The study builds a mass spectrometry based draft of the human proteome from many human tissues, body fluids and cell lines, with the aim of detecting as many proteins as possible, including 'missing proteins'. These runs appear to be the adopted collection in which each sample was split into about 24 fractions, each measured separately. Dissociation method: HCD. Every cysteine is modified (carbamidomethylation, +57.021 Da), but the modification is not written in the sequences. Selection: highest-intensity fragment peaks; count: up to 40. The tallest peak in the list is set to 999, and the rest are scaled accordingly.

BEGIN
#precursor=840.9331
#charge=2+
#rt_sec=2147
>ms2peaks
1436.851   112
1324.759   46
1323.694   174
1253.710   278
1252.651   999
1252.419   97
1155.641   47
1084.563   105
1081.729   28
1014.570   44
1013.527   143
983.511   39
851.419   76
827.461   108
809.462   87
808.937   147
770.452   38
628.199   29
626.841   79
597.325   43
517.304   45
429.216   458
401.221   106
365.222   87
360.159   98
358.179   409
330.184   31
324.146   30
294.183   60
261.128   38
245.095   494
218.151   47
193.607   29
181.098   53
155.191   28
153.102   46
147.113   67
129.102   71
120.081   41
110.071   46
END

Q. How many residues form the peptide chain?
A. A total of 18 residues.

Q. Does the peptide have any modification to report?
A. Yep: oxidation on M2.

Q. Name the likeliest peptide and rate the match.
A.
1) PM[+15.9949]LAPAAGEGPGVDLAAK [99%]

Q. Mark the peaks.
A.
mz,ion
147.11,y1
218.15,y2
517.30,y5
770.45,y8
827.46,y9
1013.53,y11
1084.56,y12
1252.65,y14
626.84,y14++
1323.69,y15
245.10,b2
358.18,b3
429.22,b4
129.10,y1-H2O
809.46,y9-H2O
181.10,b2-CH4SO
294.18,b3-CH4SO
365.22,b4-CH4SO
330.18,a3
401.22,a4
808.94,parent-CH4SO++
261.13,int M[+15.9949]L

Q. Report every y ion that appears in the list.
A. y1, y2, y5, y8, y9, y11, y12, y14 and y15.